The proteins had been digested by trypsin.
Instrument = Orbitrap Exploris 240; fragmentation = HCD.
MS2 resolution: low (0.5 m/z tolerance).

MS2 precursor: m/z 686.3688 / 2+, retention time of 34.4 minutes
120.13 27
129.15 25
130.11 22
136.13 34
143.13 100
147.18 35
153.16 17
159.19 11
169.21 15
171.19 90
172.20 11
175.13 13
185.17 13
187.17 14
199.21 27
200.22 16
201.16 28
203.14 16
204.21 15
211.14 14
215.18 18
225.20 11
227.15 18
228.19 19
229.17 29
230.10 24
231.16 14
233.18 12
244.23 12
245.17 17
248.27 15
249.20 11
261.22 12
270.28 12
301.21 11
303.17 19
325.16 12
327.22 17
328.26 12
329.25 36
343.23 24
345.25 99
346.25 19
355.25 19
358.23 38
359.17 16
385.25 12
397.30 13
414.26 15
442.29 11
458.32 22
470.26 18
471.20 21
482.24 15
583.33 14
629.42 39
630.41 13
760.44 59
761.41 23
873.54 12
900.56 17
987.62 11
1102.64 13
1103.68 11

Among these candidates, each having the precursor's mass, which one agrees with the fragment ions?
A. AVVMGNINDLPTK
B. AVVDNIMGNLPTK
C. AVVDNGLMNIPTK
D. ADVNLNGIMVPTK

Select B (AVVDNIMGNLPTK).

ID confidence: 0.99
Matched peaks: 129.15 y1-H2O | 143.13 a2 | 147.18 y1 | 153.16 b2-H2O | 171.19 b2 | 248.27 y2 | 270.28 b3 | 327.22 y3-H2O | 345.25 y3 | 385.25 b4 | 458.32 y4 | 482.24 b5-NH3 | 629.42 y6 | 630.41 y6 M+1 | 760.44 y7 | 761.41 y7 M+1 | 873.54 y8 | 987.62 y9 | 1102.64 y10 | 1103.68 y10 M+1